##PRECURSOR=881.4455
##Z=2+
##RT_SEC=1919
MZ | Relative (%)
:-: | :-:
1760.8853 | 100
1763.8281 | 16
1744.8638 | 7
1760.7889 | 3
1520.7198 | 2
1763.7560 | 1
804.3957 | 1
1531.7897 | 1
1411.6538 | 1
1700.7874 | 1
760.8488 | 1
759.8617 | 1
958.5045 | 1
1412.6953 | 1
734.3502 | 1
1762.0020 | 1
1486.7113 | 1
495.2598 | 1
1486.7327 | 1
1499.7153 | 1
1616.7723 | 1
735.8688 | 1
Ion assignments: y7 (958.5045), y12 (1520.7198), y12^2 (760.8488), b7 (804.3957), b12 (1486.7113), y13-17 (1616.7723)
Peptide call: KLEGNFDYYIKDTR - 0.60; else anything else - 0.40

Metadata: Taxon: Chryseobacterium nematophagum. Recorded for this sample: material: culture supernatant (secreted proteins); genotype: wild type; time: overnight culture; extract: TCA precipitation. Proteolytic enzyme: trypsin. The data come from timsTOF HT.